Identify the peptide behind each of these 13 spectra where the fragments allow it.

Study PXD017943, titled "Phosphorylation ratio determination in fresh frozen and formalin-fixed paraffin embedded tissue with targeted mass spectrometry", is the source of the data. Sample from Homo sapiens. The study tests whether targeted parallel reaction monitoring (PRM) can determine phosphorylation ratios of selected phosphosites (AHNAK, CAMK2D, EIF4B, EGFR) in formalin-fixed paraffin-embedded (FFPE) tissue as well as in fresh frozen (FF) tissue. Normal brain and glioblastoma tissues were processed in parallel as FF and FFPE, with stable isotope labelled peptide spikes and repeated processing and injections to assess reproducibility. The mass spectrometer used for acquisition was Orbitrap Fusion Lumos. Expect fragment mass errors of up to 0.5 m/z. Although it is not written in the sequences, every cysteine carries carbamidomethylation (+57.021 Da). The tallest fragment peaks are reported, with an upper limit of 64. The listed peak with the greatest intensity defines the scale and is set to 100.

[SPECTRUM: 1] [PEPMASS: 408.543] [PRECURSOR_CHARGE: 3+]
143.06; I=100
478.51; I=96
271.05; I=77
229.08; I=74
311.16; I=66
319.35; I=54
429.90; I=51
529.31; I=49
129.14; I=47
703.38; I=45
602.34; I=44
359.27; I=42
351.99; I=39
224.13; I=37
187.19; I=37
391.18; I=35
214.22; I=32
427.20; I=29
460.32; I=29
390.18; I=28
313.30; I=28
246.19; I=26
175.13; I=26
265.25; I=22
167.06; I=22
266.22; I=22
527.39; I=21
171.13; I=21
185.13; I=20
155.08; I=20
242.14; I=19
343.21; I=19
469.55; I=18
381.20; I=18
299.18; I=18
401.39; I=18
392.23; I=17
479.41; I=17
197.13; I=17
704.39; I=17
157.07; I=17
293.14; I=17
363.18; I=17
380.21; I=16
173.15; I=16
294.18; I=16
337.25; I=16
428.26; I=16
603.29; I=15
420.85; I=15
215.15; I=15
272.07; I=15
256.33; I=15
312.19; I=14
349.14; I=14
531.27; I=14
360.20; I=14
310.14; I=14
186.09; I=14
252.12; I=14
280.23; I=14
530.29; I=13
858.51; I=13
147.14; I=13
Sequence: GLPGSGKS(+79.97)TLAR
Certainty: 50%
Next best: GLPGS(+79.97)GKSTLAR (40%)
The doubt is over which residue is modified.
Observed mass: 1222.607 Da
Explained peaks (top candidate):
175.13  y1
246.19  y2
359.27  y3
460.32  y4
527.39  y10^2
351.99  y10^3
171.13  b2
299.18  b7^2
529.31  y5-H3PO4
401.39  y8-H3PO4^2
858.51  y9-H3PO4
429.90  y9-H3PO4^2
143.06  a2
478.51  y10-H3PO4^2 or y9^2
360.20  y3 M+1
530.29  y5-H3PO4 M+1

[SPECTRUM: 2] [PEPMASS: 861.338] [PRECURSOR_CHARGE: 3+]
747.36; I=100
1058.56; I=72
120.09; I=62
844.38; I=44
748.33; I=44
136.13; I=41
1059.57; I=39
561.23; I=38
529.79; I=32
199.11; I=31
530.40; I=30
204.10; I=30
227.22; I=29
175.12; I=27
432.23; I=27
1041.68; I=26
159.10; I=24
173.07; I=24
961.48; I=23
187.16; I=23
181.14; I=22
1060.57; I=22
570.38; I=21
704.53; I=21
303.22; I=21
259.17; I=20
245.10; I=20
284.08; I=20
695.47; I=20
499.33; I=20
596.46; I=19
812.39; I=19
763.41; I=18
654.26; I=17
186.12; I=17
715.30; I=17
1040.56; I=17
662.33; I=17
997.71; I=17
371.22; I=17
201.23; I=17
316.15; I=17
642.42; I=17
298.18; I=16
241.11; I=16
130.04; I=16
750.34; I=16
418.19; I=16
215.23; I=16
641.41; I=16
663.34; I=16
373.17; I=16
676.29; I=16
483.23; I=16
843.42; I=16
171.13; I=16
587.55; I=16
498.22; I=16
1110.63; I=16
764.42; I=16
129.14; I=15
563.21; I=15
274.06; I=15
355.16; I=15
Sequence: unidentified
Observed mass: 2580.992 Da

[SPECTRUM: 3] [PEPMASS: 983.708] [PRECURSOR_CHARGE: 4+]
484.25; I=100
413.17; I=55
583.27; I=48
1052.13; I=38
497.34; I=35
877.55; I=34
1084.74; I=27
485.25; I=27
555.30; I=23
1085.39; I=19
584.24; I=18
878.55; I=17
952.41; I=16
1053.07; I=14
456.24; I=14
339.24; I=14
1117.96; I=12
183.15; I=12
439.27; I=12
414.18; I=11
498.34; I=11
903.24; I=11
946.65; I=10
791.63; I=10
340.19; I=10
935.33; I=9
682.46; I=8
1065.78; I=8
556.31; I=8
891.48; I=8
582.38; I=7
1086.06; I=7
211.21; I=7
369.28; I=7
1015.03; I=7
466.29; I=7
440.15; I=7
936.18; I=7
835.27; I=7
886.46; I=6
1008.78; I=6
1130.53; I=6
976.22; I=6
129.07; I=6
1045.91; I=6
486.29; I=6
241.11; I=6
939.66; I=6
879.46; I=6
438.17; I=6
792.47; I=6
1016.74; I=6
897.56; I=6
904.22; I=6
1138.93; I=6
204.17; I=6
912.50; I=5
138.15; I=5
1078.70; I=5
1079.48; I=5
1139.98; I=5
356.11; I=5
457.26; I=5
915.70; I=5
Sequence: none found
Observed mass: 3930.803 Da

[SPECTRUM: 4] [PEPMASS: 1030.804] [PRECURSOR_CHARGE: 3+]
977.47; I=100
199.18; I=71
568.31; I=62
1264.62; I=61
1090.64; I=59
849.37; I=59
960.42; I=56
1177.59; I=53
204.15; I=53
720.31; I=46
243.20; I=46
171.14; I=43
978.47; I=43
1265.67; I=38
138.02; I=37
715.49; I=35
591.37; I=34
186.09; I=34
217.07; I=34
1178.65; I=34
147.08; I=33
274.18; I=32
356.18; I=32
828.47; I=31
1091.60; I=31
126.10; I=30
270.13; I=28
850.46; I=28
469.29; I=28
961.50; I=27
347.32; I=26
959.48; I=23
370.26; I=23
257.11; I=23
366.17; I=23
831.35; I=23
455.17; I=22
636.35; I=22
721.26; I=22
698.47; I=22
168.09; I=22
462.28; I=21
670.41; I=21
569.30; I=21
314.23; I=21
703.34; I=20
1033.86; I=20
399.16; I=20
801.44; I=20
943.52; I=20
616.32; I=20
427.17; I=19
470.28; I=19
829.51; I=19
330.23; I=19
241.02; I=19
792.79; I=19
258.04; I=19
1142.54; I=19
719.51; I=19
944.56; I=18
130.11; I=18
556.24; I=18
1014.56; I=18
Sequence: VVAGQIFLDSEES(+79.97)ELESSIQEEEDSLK
Certainty: 55%
Next best: VVAGQIFLDS(+79.97)EESELESSIQEEEDSLK (40%)
The doubt is over which residue is modified.
Observed mass: 3089.390 Da
Explained peaks (top candidate):
147.08  y1
347.32  y3
462.28  y4
591.37  y5
720.31  y6
849.37  y7
977.47  y8
1090.64  y9
1177.59  y10
1264.62  y11
199.18  b2
270.13  b3
455.17  b5
568.31  b6
715.49  b7
828.47  b8
943.52  b9
792.79  b14^2
130.11  y1-NH3
243.20  y2-NH3
330.23  y3-NH3
703.34  y6-NH3
831.35  y7-H2O
959.48  y8-H2O
960.42  y8-NH3
698.47  b7-NH3
1142.54  b11-NH3
719.51  b13-H2O^2
171.14  a2
569.30  b6 M+1
721.26  y6 M+1
829.51  b8 M+1
850.46  y7 M+1
961.50  y8-NH3 M+1
978.47  y8 M+1
1091.60  y9 M+1
1178.65  y10 M+1
1265.67  y11 M+1

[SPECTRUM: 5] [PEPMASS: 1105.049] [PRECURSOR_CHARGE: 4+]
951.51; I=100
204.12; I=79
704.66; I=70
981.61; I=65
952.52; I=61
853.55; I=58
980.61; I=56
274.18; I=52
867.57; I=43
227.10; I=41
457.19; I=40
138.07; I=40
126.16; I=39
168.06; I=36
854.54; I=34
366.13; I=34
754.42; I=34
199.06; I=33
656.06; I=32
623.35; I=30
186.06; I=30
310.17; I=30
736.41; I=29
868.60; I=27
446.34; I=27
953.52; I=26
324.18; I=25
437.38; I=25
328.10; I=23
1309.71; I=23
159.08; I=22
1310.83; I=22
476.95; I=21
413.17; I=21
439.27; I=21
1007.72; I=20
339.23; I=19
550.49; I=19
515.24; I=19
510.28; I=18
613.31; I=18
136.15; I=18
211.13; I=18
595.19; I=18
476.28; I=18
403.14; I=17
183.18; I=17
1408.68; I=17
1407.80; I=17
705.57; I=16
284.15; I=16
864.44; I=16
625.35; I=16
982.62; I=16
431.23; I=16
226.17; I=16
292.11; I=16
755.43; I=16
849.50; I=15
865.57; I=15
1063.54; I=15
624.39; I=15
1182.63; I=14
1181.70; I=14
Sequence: unknown
Observed mass: 4416.167 Da

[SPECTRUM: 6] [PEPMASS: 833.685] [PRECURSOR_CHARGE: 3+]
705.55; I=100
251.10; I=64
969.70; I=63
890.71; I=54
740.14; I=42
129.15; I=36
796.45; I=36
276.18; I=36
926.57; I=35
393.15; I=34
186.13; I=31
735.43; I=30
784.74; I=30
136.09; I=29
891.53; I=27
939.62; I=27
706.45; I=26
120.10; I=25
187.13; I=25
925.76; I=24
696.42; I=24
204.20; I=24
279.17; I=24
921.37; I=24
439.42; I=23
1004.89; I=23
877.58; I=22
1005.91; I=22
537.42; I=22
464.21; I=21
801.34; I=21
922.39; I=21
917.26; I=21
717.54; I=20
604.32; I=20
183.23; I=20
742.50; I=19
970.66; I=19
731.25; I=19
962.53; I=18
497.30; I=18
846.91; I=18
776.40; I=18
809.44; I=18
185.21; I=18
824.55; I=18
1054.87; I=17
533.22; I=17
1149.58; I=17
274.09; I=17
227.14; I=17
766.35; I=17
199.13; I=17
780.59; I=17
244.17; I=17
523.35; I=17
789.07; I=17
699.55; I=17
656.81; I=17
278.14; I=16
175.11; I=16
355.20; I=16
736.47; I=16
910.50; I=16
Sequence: DYNASASTIS(+79.97)PPSSMEEDKFSR
Certainty: 98%
Chemical formula: C101H156N27O43PS; Observed mass: 2498.033 Da
Explained peaks:
175.11  y1
537.42  y4
910.50  y7
656.81  y11^2
705.55  y12^2
789.07  y13^2
939.62  y16^2
279.17  b2
393.15  b3
464.21  b4
276.18  b5^2
244.17  y2-H2O
740.14  y13-H3PO4^2
796.45  y14-H3PO4^2
846.91  y15-H3PO4^2
890.71  y16-H3PO4^2
969.70  y18-H3PO4^2
533.22  b5-H2O
604.32  b6-H2O
251.10  a2
801.34  parent-H3PO4^3
120.10  imm F
136.09  imm Y

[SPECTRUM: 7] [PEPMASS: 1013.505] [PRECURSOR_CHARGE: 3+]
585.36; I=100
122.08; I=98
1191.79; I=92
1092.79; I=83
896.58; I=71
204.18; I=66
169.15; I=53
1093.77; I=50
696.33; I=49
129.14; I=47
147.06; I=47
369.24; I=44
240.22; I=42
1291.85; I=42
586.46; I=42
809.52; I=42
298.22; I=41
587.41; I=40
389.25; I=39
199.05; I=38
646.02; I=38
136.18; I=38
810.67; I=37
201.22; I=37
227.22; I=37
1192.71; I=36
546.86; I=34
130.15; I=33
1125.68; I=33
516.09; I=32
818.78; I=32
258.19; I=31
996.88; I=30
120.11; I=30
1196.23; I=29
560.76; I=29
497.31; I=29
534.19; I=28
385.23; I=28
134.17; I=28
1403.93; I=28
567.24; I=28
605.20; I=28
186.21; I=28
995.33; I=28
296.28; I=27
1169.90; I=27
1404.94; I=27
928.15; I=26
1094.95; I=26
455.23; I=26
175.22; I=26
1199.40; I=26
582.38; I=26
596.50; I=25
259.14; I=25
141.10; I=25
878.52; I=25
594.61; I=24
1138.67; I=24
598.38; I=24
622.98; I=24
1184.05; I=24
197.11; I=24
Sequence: ASALSEHISPVVVIPAEASSPDS(+79.97)EPVLEK
Certainty: 50%
Next best: ASALSEHISPVVVIPAEASS(+79.97)PDSEPVLEK (35%); ASALSEHISPVVVIPAEAS(+79.97)SPDSEPVLEK (10%)
The doubt is over which residue is modified.
Observed mass: 3037.493 Da
Explained peaks (top candidate):
147.06  y1
389.25  y3
585.36  y5
818.78  y15^2
696.33  b7
809.52  b8
896.58  b9
497.31  b10^2
1092.79  b11
546.86  b11^2
1191.79  b12
596.50  b12^2
646.02  b13^2
1403.93  b14
129.14  y1-H2O
141.10  b2-H2O
878.52  b9-H2O
586.46  y5 M+1
1192.71  b12 M+1
1404.94  b14 M+1

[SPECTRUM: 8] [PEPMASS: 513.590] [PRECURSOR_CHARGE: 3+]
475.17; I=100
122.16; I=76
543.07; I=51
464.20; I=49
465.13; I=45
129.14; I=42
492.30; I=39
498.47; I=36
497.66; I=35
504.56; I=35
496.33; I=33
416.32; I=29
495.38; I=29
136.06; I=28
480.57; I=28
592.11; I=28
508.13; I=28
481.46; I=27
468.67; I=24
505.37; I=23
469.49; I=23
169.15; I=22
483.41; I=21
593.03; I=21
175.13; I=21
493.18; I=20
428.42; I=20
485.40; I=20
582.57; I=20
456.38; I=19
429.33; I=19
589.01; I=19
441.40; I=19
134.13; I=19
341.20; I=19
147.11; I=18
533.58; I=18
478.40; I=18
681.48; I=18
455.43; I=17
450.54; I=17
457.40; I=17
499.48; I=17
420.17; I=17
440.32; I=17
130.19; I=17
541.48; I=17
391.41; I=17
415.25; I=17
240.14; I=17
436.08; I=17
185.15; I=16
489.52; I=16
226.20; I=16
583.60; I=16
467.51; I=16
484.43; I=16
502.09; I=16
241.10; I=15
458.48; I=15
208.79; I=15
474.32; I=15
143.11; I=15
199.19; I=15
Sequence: unidentified
Observed mass: 1537.748 Da

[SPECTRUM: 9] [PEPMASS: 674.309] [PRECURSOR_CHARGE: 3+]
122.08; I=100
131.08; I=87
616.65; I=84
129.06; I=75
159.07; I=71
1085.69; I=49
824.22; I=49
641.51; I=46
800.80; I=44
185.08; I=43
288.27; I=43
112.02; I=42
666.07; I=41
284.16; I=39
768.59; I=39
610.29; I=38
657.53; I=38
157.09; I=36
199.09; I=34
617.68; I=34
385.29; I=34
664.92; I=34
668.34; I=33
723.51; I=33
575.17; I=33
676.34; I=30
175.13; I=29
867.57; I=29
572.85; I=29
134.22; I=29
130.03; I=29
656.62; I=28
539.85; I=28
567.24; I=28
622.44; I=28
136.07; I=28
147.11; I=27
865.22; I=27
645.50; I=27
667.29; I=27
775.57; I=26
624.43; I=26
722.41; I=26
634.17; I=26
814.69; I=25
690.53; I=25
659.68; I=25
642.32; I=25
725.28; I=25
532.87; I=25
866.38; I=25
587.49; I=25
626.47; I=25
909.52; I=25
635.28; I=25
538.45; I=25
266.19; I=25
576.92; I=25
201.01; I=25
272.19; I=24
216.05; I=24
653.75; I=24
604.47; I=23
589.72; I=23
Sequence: SAESPTS(+79.97)PVTSETGSTFKK
Certainty: 85%
Next best: SAESPT(+79.97)SPVTSETGSTFKK (10%); SAES(+79.97)PTSPVTSETGSTFKK (5%)
The doubt is over which residue is modified.
Chemical formula: C82H134N21O36P; Observed mass: 2019.905 Da
Explained peaks (top candidate):
147.11  y1
610.29  y5
768.59  y7
1085.69  y10
641.51  y12^2
725.28  y13^2
775.57  y14^2
824.22  y15^2
867.57  y16^2
159.07  b2
288.27  b3
800.80  b16^2
722.41  b7-H2O
657.53  b14-H3PO4^2
865.22  b17-H2O^2
131.08  a2

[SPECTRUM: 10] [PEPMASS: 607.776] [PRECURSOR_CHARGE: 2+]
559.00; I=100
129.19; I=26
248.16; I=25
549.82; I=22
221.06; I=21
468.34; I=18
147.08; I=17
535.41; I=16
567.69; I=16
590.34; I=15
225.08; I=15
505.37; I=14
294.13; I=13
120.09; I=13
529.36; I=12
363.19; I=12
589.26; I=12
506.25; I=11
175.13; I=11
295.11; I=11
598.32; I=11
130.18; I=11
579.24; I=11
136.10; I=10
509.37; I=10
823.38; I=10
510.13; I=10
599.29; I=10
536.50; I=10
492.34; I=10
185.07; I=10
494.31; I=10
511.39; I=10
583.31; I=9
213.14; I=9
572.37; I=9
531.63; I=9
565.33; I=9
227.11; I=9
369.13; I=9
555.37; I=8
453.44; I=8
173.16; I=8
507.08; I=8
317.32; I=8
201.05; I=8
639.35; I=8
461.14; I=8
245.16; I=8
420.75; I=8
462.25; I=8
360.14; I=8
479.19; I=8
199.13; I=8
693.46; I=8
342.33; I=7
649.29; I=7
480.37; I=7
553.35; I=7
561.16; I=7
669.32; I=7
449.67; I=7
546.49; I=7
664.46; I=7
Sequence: KGS(+79.97)PENVEFK
Certainty: 98%
Chemical formula: C50H80N13O20P; Observed mass: 1213.537 Da
Explained peaks:
147.08  y1
294.13  y2
579.24  b5
693.46  b6
561.16  b5-H2O
823.38  b8-H3PO4
559.00  parent-H3PO4^2
120.09  imm F

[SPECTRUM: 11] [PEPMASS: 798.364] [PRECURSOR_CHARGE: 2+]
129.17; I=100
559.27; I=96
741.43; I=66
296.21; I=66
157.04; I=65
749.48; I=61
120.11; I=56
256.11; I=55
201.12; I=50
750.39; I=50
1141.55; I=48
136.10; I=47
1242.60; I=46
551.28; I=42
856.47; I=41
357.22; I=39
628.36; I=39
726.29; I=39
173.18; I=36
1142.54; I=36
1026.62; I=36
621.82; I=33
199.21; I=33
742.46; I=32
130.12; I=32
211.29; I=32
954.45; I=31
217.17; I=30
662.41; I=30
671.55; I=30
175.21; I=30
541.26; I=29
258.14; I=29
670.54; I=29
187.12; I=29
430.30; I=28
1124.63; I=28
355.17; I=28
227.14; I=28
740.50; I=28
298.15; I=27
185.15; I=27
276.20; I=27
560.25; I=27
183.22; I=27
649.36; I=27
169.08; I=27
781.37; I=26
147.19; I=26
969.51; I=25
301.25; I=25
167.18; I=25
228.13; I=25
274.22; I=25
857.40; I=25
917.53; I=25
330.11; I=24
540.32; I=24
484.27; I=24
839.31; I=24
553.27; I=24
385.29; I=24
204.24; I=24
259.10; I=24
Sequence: not identified
Observed mass: 1594.713 Da

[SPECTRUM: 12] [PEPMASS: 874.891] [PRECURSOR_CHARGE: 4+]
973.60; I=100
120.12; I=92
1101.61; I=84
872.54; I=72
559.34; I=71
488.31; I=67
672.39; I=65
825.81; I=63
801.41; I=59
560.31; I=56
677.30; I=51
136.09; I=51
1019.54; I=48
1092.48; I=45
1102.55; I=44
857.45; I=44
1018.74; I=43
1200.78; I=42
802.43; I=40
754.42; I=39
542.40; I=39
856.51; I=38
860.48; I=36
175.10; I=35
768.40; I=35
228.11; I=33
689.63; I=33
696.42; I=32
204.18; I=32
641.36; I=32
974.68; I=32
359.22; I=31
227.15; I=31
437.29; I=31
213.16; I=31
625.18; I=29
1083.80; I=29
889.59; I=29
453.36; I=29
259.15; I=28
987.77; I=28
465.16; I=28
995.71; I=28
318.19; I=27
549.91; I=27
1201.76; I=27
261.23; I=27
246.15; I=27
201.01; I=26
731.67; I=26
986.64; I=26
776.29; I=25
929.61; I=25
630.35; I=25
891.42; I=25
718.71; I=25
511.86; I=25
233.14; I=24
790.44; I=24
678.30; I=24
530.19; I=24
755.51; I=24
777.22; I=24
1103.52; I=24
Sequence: APGPRDT(+79.97)DDDEEEPDPYGFIVQTAEIAEIAR
Certainty: 98%
Chemical formula: C147H223N38O59P; Observed mass: 3495.535 Da
Explained peaks:
175.10  y1
246.15  y2
359.22  y3
488.31  y4
559.34  y5
672.39  y6
801.41  y7
872.54  y8
973.60  y9
1101.61  y10
1200.78  y11
889.59  y16^2
995.71  y18^2
625.18  b11^2
860.48  b15^2
1018.74  b18^2
1092.48  b19^2
986.64  y18-H2O^2
677.30  b7-H3PO4
511.86  b10-H3PO4^2
120.12  imm F
136.09  imm Y
678.30  b7-H3PO4 M+1
802.43  y7 M+1
974.68  y9 M+1
1102.55  y10 M+1
1201.76  y11 M+1

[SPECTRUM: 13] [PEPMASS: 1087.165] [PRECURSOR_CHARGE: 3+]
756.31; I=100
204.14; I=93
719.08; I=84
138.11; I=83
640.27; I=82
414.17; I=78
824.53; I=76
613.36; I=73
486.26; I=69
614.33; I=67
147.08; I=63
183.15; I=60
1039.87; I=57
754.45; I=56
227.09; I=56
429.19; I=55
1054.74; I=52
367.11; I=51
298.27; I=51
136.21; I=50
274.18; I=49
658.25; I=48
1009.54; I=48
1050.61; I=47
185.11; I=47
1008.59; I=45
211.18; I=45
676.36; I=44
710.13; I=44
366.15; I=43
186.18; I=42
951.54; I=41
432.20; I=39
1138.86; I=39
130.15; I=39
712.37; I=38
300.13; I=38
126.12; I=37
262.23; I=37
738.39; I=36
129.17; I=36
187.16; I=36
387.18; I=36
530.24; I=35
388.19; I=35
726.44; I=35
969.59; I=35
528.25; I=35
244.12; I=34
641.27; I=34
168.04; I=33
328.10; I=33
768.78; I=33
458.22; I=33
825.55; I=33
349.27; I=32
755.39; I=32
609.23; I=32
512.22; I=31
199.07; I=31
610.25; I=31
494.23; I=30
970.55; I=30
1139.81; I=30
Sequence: not identified
Observed mass: 3258.473 Da